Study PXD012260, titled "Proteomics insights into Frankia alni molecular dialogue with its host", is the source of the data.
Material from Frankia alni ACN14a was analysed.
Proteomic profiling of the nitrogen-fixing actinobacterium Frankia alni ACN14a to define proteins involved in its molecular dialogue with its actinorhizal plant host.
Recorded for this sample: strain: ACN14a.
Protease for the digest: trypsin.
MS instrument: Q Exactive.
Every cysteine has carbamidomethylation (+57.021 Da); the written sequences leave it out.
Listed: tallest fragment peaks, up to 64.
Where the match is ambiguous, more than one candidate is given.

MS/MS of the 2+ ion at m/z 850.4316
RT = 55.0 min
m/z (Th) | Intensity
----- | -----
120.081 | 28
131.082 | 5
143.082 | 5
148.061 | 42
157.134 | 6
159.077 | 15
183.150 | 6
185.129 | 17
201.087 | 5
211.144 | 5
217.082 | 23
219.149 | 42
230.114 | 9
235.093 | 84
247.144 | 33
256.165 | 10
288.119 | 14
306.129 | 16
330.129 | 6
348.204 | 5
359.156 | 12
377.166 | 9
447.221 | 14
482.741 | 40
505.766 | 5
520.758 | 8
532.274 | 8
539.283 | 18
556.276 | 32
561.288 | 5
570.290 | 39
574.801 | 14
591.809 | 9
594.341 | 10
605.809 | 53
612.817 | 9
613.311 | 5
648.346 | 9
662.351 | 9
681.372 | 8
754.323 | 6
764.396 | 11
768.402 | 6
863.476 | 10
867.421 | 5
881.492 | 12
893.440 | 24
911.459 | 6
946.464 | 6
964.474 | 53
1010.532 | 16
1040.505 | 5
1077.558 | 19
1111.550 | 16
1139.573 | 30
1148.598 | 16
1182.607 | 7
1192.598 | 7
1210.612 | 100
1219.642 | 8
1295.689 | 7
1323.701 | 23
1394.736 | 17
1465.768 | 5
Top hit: VFPIHSSIEEALAASE
Confidence: confident
Precursor mass error: +1.3 ppm | Protein match: Anti-sigma factor antagonist (FRAAL6574, Q0RBI8) | Position in protein: 98-113 | Taxon: Frankia alni | Measured neutral mass: 1698.849 Da | Stretches of unproven order: V1-F2, P3-H5
Fragment ions:
120.08,immonium F
131.08,int AS-CO
143.08,int AA
148.06,y1
157.13,int AL-CO
159.08,int AS
183.15,int PI-CO
185.13,int AL
201.09,int EA
211.14,int PI
217.08,y2-H2O
219.15,a2
230.11,int AAS
235.09,y2
247.14,b2
256.17,int ALA
288.12,y3-H2O
306.13,y3
330.13,int EEA
348.20,int PIH
359.16,y4-H2O
377.17,y4
505.77,b9++
561.29,y6
570.29,b10++
594.34,b5
605.81,b11++
662.35,b12++
681.37,b6
768.40,b7
863.48,b8-H2O
881.49,b8
1010.53,b9
1139.57,b10
1192.60,b11-H2O
1210.61,b11
1323.70,b12
1394.74,b13
1465.77,b14